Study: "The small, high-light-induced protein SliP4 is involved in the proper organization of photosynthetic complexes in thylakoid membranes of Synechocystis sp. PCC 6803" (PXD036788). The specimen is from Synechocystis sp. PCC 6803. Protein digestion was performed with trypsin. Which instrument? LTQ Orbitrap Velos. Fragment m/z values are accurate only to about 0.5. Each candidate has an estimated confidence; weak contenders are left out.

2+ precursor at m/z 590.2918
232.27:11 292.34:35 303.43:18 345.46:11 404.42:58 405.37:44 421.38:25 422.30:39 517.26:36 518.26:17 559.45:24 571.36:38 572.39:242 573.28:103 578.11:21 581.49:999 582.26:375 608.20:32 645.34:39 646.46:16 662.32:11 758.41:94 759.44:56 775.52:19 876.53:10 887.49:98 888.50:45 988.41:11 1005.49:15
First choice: SSQPTFQTAGR
P(correct): 0.90
Mods: none | Molecular formula: C49H78N16O18 | Calculated monoisotopic mass: 1178.5680 Da | Matched intensity: 46% | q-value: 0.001 | Protein match: General secretion pathway protein F (gspF, P74464) | Location: 147-157 | Species: Synechocystis sp. | Observed mass: 1178.569 Da | Residues the ladder does not order: S1-Q7, T8-A9, G10-R11
Fragment assignments: 232.27 y2; 404.42 y4; 758.41 b7-H2O; 581.49 prec-H2O^2